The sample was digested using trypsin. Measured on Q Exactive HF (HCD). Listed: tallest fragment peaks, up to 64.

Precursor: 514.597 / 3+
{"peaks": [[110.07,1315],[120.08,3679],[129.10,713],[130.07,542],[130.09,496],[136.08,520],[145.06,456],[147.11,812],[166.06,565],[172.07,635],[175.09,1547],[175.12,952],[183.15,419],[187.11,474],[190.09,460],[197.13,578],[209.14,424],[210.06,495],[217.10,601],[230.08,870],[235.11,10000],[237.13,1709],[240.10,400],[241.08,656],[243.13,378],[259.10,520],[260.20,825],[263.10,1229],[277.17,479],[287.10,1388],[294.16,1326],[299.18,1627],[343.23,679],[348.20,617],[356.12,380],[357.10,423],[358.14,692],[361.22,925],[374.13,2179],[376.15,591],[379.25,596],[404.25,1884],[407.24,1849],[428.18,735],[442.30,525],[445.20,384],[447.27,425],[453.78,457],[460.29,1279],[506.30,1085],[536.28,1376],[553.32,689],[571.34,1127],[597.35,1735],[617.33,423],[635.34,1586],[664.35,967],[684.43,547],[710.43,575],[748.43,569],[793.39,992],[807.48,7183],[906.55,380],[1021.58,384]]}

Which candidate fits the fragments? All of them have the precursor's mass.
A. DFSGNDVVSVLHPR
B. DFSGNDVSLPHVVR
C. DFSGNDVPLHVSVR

C, sequence DFSGNDVPLHVSVR. Count of matched b and y ions: 7 for A, 7 for B and 12 for C.

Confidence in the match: 99%
Peaks accounted for: [(110.07, "imm(H)"), (120.08, "imm(F)"), (145.06, "internal-SG"), (172.07, "internal-GN"), (175.12, "y1"), (187.11, "internal-VS"), (197.13, "internal-VP"), (209.14, "internal-HV-CO"), (230.08, "internal-ND"), (235.11, "a2"), (237.13, "internal-HV"), (259.10, "internal-SGN"), (263.10, "b2"), (287.10, "internal-GND"), (299.18, "y5++"), (348.20, "internal-PLH"), (361.22, "y3"), (374.13, "internal-SGND"), (404.25, "y7++"), (447.27, "internal-VPLH"), (453.78, "y8++"), (460.29, "y4"), (597.35, "y5"), (710.43, "y6"), (807.48, "y7"), (906.55, "y8"), (1021.58, "y9")]